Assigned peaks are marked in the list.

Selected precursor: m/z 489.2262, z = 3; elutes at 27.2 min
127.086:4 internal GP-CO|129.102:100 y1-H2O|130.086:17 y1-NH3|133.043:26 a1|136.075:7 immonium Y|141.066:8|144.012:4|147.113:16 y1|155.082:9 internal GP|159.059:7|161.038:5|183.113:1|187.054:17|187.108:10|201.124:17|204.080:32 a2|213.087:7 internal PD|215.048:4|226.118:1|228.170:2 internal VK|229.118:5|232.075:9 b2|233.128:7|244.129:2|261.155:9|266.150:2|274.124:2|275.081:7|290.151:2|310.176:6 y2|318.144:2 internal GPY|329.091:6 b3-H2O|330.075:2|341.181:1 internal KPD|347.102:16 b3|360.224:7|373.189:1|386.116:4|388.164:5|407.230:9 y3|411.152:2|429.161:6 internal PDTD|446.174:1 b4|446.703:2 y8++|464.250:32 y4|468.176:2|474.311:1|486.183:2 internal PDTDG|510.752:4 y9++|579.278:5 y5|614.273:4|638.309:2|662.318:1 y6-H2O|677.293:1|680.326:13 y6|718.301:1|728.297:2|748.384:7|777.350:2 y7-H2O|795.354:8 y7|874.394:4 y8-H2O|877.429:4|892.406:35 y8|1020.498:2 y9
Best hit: C[Carbamidomethyl]ADVKPDTDGPYK
Est. probability: 0.99
Modified residues: carbamidomethylation on C1
Chemical formula: C62H96N16O23S
Error: +0.9 ppm
Bonds covered: 11 of 12
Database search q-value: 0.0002

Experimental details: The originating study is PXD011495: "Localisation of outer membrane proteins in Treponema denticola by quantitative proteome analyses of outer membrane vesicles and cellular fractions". Biological source: Treponema denticola ATCC 35405. The sample: strain: ATCC 35405. The proteins underwent trypsin digestion. Note that the instrument was Q Exactive.